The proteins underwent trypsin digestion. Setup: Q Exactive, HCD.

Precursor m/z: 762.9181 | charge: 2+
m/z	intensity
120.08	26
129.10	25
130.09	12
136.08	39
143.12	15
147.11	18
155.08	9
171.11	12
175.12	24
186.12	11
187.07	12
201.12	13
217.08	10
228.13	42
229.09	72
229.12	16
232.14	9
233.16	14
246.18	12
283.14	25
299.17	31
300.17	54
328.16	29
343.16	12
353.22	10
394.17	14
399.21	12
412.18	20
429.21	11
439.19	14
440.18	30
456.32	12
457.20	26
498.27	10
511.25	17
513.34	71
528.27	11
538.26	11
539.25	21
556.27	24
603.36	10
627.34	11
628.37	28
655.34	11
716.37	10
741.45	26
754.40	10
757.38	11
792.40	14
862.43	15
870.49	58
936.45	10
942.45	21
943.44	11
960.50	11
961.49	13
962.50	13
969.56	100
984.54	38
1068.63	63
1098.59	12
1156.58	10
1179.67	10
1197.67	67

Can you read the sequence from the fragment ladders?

The precursor is at m/z 762.9181, its charge is 2+, and its neutral mass is 1523.822 Da.

Reading the y ions from the C-terminus, with water plus a proton (19.018) as the start:
y1 147.11: +128.09 = K
y2 246.18: +99.07 = V
y4 456.32: +210.14 = maybe L/I + P; order not shown
y5 513.34: +57.02 = G
y6 628.37: +115.03 = D
y7 741.45: +113.08 = L/I
y8 870.49: +129.04 = E
y9 969.56: +99.07 = V
y10 1068.63: +99.07 = V
y11 1197.67: +129.04 = E
Going from the last y ion to the whole peptide (MH+): 327.16 = residues left unassigned

b ladder, read from the N-terminal end, beginning with a proton (1.007):
b(n) 229.09: +228.08 = maybe M + P, or N + N; order not shown
b(n) 328.16: +99.07 = V
b(n) 457.20: +129.04 = E
b(n) 556.27: +99.07 = V
b(n) 655.34: +99.07 = V

Result: <gap 228.08>VEVVELDG<gap 210.14>VK, incomplete where a mass is shown. Mass does not tell L from I, so L stands for either.

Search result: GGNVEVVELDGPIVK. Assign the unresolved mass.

228.08 Da is GGN, whose residues add up to 228.086.
210.14 Da is PI, whose residues add up to 210.137.
Whole peptide: calculated 1523.820 Da, measured 1523.822.

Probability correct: 99%
Ion assignments:
y1-H2O	129.10
y1-NH3	130.09
y1	147.11
GP internal	155.08
VE-CO internal	201.12
b3	229.09
VE internal	229.12
y2	246.18
a4	300.17
b4	328.16
NVE internal	343.16
a5	429.21
b5-H2O	439.19
b5-NH3	440.18
y4	456.32
b5	457.20
y5	513.34
a6	528.27
b6-H2O	538.26
b6-NH3	539.25
b6	556.27
y6	628.37
b7	655.34
y7	741.45
precursor-NH3²⁺	754.40
y8	870.49
y9	969.56
y10	1068.63
y11-H2O	1179.67
y11	1197.67